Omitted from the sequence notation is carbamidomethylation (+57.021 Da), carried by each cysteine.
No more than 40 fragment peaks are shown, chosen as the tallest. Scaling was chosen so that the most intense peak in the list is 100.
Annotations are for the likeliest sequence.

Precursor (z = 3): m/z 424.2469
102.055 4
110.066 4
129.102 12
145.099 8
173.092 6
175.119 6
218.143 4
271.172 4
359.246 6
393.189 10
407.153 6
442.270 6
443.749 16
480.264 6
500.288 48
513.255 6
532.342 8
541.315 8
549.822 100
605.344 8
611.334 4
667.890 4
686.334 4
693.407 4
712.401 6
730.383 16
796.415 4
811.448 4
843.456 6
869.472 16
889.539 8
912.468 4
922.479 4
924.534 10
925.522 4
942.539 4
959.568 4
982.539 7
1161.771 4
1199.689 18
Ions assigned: 175.119 y1, 359.246 y3, 730.383 y6, 443.749 y7^2+, 500.288 y8^2+, 549.822 y9^2+, 1199.689 y10, 173.092 b2, 271.172 b5^2+, 869.472 y7-NH3, 982.539 y8-NH3, 541.315 y9-NH3^2+, 145.099 a2, 102.055 E immonium
Hits: {"ATVIRENQAIR": "99%"}
Chemical formula: C53H95N19O17 | Matched intensity: 64% | Cleavages seen: 7 of 10 | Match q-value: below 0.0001 | Measured neutral mass: 1269.719 Da

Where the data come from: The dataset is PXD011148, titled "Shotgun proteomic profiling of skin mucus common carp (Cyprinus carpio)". The sample was prepared from Cyprinus carpio. Digestion: trypsin. Instrument of acquisition: TripleTOF 5600.